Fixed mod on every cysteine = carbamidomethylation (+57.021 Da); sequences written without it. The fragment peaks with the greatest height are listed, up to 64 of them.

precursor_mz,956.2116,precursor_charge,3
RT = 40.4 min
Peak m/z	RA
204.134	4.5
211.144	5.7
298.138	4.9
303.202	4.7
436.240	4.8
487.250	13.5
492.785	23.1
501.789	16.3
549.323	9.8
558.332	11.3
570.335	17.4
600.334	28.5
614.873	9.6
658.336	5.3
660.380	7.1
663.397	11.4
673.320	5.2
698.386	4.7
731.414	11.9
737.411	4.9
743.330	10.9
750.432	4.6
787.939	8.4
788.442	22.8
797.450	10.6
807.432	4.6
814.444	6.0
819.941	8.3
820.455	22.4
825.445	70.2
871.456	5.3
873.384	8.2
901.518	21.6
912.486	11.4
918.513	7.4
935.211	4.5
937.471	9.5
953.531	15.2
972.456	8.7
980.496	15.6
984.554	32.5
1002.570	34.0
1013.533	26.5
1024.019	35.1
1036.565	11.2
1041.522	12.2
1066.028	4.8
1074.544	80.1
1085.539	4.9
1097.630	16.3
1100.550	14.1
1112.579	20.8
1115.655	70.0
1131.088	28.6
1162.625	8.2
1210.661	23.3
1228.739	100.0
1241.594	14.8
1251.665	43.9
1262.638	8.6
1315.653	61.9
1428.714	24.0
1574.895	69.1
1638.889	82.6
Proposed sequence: IPVVGGHAGITILPLISQM(ox)KPQPAEVGK
Certainty: almost certain, 99%
PTMs: oxidation on M19; Molecular formula: C130H220N34O36S; Explained intensity: 61%; Protein match: Malate dehydrogenase (PPAR00522_LOCUS4260, A0A6U0UL10); Residues: 189-216; Measured neutral mass: 2865.613 Da; Stretches of unproven order: V3-H7, S17-M19, P21-Q22, P23-E25, G27-K28
Peak identities: 204.13 y2 | 303.20 y3 | 600.33 y6 | 825.45 y8 | 953.53 y9 | 1315.65 y12 | 658.34 y12++ | 1638.89 y15 | 819.94 y15++ | 918.51 y27+++ | 211.14 b2 | 660.38 b7 | 731.41 b8 | 788.44 b9 | 901.52 b10 | 1002.57 b11 | 501.79 b11++ | 1115.66 b12 | 558.33 b12++ | 1228.74 b13 | 614.87 b13++ | 663.40 b14++ | 807.43 y8-H2O | 1251.67 y12-CH4SO | 1574.90 y15-CH4SO | 984.55 b11-H2O | 492.79 b11-H2O++ | 549.32 b12-H2O++ | 298.14 PAE internal

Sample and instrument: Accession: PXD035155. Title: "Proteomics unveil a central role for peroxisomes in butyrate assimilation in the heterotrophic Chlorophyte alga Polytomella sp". Organism: Polytomella sp. SAG 198.80. Sample details: strain: SAG 198.80; material: cells; medium: HBP medium with butyrate (1 gC/L); time: exponential growth phase. Digestion protease: trypsin. MS used: Q Exactive HF.